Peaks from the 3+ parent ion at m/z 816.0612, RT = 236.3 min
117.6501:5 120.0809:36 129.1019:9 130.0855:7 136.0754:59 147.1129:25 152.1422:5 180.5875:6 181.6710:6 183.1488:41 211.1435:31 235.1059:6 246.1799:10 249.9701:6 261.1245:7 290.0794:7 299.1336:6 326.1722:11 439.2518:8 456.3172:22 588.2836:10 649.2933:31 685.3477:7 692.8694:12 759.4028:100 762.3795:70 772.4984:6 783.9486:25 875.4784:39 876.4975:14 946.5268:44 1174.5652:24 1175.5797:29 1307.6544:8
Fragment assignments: y1 147.1129 | y2 246.1799 | y5 649.2933 | y6 762.3795 | y7 875.4784 | y11 1174.5652 | y13^2 692.8694 | y1-H2O 129.1019 | y1-NH3 130.0855 | internal PSN 299.1336 | immonium Y 136.0754
Match: GDYPSNWIEPLGGNAILNC[+57.0215]EVK
ID confidence: highly likely, 90%
Modifications: carbamidomethylation on C19
Formula: C108H164N28O35S
Calculated monoisotopic mass: 2445.1635 Da
Error: -0.7 ppm
Protein: Hemicentin-1 (HMCN1, Q96RW7)
Organism: Homo sapiens
Neutral mass: 2445.162 Da
Order taken from the database: G1-E9, P10-L11, G12-A15, N18-E20
Likely interfering peptide: IPLDM[+15.9949]VAGFNTPLVK/2 at m/z 815.95, with b2 211.1435 | b4 439.2518 | y4 456.3172 | y9 946.5268 | b11 1175.5797 | y12 1307.6544

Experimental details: Derived from Homo sapiens. Sample details: fraction: 10. Enzymatic digestion was performed using trypsin. Fragmentation: HCD.